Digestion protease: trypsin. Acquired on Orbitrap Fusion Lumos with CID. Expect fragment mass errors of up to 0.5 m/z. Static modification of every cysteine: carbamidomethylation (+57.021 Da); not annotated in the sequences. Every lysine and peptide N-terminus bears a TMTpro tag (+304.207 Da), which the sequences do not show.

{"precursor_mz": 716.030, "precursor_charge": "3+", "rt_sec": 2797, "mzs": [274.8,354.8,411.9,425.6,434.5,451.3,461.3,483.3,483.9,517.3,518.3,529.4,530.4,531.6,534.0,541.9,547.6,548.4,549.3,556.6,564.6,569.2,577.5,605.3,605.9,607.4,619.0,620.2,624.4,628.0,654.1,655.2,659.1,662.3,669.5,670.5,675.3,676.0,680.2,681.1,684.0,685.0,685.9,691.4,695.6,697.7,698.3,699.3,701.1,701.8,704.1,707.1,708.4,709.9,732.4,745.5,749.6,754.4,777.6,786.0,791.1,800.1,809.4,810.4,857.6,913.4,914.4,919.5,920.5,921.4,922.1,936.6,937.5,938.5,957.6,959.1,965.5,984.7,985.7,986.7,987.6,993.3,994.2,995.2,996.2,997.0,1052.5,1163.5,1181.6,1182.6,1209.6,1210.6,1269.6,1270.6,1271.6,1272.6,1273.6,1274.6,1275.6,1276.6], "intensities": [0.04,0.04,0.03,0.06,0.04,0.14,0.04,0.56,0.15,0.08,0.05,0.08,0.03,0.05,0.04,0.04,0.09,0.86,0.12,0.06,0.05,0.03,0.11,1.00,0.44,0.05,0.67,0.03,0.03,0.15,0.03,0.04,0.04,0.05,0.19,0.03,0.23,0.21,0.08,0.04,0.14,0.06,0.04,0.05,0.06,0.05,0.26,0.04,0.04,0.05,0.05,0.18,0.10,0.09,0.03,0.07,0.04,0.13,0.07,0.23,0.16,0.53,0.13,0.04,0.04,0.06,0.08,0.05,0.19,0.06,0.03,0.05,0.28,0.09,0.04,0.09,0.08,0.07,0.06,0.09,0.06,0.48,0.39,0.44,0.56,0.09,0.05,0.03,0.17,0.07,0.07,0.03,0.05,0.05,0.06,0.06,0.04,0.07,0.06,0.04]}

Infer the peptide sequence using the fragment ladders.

The neutral mass is 2145.068 Da for the 3+ precursor at m/z 716.030.

y ions read from the C-terminal end; the starting point is water plus a proton (19.018):
y1 451.3: +432.3 = K(+304.21)
y2 548.4: +97.1 = P
y3 708.4: +160.0 = C(+57.02)
y4 809.4: +101.0 = T
y5 937.5: +128.1 = Q
y6 1052.5: +115.0 = D
y7 1181.6: +129.1 = E
Mass difference, last y ion to MH+: 964.5 = residues not identified by this step

Reading from the N-terminal end, the b series starts at a proton (1.007):
b1 461.3: +460.3 = R with the terminal +304.21
b2 624.4: +163.1 = Y
b? 965.5: +341.1 = residues not identified by this step
b? 1209.6: +244.1 = possibly D + E, or F + P, or L/I + M, or M(+15.99) + P

Partial sequence: RY<341.1>EDQTCPK.

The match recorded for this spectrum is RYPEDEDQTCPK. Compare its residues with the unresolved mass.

PED accounts for the 341.1 gap (calc. 341.122).
The whole peptide comes to 2145.066 Da, against 2145.068 measured.

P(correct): 99%
Peaks accounted for:
mz,ion
451.3,y1+
461.3,b1+
483.3,b5++
548.4,y2+
549.3,y2+ isotope
605.3,b7++
607.4,b2-NH3+
624.4,b2+
669.5,b8++
708.4,y3+
791.1,b10-H2O++
800.1,b10++
809.4,y4+
810.4,y4+ isotope
919.5,y5-H2O+
920.5,y5-NH3+
921.4,y5-NH3+ isotope
937.5,y5+
938.5,y5+ isotope
965.5,b5+
1052.5,y6+
1181.6,y7+
1182.6,y7+ isotope
1209.6,b7+
1210.6,b7+ isotope